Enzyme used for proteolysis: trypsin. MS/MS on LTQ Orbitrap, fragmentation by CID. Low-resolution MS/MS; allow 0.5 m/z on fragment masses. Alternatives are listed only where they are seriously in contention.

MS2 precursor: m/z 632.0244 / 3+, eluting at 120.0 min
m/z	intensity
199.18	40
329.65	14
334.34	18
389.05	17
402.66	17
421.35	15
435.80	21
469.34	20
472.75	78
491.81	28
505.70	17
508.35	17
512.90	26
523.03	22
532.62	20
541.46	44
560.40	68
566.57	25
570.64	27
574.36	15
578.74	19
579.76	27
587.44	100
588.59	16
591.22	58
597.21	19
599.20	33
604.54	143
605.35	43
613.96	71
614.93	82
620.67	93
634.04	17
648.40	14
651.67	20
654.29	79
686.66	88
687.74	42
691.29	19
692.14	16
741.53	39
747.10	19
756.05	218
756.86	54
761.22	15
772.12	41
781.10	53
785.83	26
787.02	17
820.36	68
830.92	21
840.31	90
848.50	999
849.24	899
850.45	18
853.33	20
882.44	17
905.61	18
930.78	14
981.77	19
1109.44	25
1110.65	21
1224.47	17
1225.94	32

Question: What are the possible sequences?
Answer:
* VVGQEEPIEKVVDAIIR [99%]

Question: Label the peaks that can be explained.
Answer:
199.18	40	b2
329.65	14	?
334.34	18	?
389.05	17	?
402.66	17	?
421.35	15	?
435.80	21	?
469.34	20	?
472.75	78	?
491.81	28	?
505.70	17	?
508.35	17	?
512.90	26	y9-H2O^2
523.03	22	?
532.62	20	?
541.46	44	?
560.40	68	?
566.57	25	?
570.64	27	?
574.36	15	?
578.74	19	?
579.76	27	?
587.44	100	y5
588.59	16	y5 M+1
591.22	58	?
597.21	19	?
599.20	33	?
604.54	143	?
605.35	43	?
613.96	71	?
614.93	82	?
620.67	93	?
634.04	17	?
648.40	14	?
651.67	20	?
654.29	79	?
686.66	88	y6
687.74	42	y6 M+1
691.29	19	?
692.14	16	?
741.53	39	?
747.10	19	?
756.05	218	y13^2
756.86	54	?
761.22	15	?
772.12	41	?
781.10	53	?
785.83	26	?
787.02	17	?
820.36	68	y14^2
830.92	21	?
840.31	90	?
848.50	999	y15^2
849.24	899	?
850.45	18	?
853.33	20	?
882.44	17	?
905.61	18	?
930.78	14	?
981.77	19	?
1109.44	25	?
1110.65	21	?
1224.47	17	?
1225.94	32	?

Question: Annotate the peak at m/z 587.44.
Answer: m/z 587.44 is due to y5, that is, the last 5 residues (DAIIR), charge 1+.

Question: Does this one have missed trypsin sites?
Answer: 1, on the C-terminal side of K10.

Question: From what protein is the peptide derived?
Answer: Chaperone protein ClpB (clpB, A0A4P9C3N4), residues 578 to 594.